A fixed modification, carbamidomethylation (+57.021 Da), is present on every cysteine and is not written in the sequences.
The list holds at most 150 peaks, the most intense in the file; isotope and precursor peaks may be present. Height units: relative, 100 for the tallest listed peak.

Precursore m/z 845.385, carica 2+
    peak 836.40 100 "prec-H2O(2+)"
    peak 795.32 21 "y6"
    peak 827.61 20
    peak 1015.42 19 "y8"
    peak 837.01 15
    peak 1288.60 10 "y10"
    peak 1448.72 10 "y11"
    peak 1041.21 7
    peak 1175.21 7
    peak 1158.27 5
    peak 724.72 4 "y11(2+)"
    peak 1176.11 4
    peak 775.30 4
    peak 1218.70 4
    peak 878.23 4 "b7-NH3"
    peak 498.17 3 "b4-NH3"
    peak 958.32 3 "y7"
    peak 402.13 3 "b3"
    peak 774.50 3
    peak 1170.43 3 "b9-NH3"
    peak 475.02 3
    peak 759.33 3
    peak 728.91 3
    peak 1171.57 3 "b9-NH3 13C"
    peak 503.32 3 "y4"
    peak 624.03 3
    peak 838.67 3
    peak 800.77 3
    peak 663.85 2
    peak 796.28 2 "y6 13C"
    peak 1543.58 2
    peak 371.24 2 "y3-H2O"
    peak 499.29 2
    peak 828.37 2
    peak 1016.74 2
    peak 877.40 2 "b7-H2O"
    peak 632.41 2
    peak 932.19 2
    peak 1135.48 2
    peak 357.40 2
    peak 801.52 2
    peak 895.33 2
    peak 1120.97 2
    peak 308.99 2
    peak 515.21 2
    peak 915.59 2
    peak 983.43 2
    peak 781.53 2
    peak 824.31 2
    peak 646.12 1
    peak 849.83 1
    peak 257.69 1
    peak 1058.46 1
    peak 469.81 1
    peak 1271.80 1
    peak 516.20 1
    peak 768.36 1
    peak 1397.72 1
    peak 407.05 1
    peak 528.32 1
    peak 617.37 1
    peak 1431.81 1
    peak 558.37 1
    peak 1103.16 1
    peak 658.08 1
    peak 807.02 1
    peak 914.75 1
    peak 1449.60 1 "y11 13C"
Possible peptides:
- QICLCGYYENLEK 0.99
PTMs: only the fixed ones
Molecular formula: C73H112N18O24S2
Calculated monoisotopic mass: 1688.7538 Da
Explained intensity: 58%
Source protein: Rap guanine nucleotide exchange factor 4 (Rapgef4, Q9EQZ6)
Protein positions: 54-66
Residues the ladder does not order: Q1-I2, L4-C5, Y8-E9, N10-K13

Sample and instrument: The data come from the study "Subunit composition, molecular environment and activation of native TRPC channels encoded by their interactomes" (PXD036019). Organisms in this study: Mus musculus and Rattus norvegicus. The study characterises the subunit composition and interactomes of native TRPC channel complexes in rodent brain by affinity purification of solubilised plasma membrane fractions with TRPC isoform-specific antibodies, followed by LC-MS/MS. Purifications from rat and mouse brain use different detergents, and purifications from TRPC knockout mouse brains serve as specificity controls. Sample details: material: brain plasma membrane-enriched fraction; genotype: wild type; extract: solubilised in ComplexioLyte CL-47. For digestion, trypsin was used. Fragment masses are of low resolution, good to about 0.5 m/z.